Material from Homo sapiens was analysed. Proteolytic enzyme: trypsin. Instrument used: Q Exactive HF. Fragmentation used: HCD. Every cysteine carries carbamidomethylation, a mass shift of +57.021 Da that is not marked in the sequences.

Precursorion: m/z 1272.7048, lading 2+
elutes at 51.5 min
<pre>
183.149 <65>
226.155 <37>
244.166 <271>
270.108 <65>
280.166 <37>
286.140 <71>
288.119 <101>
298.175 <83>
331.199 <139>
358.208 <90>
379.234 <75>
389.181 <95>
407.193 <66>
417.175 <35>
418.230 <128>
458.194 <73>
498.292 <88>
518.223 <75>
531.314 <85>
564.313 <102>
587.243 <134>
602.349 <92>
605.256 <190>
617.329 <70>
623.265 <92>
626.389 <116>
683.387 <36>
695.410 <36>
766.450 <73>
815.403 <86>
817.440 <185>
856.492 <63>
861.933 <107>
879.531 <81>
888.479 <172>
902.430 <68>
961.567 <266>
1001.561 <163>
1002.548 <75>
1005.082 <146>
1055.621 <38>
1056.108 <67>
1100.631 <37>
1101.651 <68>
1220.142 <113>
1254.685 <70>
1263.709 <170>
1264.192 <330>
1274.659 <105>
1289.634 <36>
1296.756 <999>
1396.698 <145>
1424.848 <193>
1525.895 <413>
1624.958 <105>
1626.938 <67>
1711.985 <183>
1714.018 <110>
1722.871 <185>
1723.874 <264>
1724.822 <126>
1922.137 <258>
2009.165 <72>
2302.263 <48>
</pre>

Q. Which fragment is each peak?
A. 244.166: y2+; 331.199: y3+; 418.230: y4+; 531.314: y5+; 602.349: y6+; 817.440: y9+; 888.479: y10+; 1001.561: y11+; 1100.631: y12+; 1296.756: y14+; 1424.848: y15+; 1525.895: y16+; 1624.958: y17+; 1711.985: y18+; 856.492: y18++; 1922.137: y20+; 961.567: y20++; 2009.165: y21+; 1005.082: y21++; 1055.621: y22++; 288.119: b3+; 623.265: b6+; 226.155: y2-H2O+; 270.108: b3-H2O+; 417.175: b4-H2O+; 518.223: b5-H2O+; 605.256: b6-H2O+; 815.403: b8-H2O+; 902.430: b9-H2O+; 1263.709: precursor-H2O++; 1264.192: precursor-NH3++; 280.166: SPI-H2O internal; 286.140: TSP internal; 298.175: SPI internal; 407.193: SAFT internal; 498.292: PISVT internal; 626.389: PISVTK internal

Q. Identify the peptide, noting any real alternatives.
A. ESAFTSPISVTKPVVLASGAALSSPK [very high]

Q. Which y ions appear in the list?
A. y2, y3, y4, y5, y6, y9, y10, y11, y12, y14, y15, y16, y17, y18, y20, y21 and y22.

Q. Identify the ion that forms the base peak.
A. You are looking at y14+ at m/z 1296.756, which corresponds to the last 14 residues (PVVLASGAALSSPK), charge 1+.